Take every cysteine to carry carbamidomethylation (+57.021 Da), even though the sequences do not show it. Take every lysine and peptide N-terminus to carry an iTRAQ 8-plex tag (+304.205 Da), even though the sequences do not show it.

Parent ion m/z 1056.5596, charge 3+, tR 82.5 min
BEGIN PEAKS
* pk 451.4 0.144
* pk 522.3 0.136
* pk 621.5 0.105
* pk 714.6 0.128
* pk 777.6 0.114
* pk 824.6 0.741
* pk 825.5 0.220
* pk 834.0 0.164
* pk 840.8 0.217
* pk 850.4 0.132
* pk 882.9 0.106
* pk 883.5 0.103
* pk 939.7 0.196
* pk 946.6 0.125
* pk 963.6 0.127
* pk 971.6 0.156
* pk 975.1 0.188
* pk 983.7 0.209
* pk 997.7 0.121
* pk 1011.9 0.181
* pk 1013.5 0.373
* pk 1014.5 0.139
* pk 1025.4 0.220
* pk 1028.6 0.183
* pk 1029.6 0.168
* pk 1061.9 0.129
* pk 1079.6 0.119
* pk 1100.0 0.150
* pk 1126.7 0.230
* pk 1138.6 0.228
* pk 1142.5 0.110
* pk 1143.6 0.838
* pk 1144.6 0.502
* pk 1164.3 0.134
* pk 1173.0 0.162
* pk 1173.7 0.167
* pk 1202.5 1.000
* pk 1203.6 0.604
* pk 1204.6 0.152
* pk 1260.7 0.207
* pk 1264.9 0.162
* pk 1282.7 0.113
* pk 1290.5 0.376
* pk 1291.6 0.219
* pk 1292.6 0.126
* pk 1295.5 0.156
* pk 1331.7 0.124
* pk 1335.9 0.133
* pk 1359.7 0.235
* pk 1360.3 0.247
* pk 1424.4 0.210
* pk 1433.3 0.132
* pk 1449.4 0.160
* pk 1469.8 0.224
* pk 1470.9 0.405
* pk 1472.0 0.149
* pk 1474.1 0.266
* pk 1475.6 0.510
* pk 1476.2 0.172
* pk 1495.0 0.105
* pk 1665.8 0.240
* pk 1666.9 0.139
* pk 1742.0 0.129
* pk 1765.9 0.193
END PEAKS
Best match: GYYEQTGVGPLPVVLFN(deam)GM(ox)PFEK
Certainty: 0.70
Fragment assignments:
ion	m/z
y1	451.4
y4	824.6
y4 13C	825.5
y12^2	850.4
b14^2	882.9
b15^2	939.7
y5	971.6
y15^2	983.7
b16^2	1013.5
y6	1028.6
y17^2 or b17-18^2	1061.9
y7	1143.6
y7 13C	1144.6
b19^2	1173.0
b8	1202.5
b8 13C	1203.6
y8	1290.5
y8 13C	1291.6
b22^2	1359.7
b11	1469.8
b13	1665.8
b13 13C	1666.9

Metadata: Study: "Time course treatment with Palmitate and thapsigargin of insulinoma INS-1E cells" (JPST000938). The sample derives from Rattus rattus. Sample details: material: INS-1E insulinoma cells; strain: INS-1E. Digestion of the proteins employed trypsin. Instrument: LTQ Orbitrap Velos (fragmentation by CID). The fragment scans are low resolution (about ±0.5 m/z).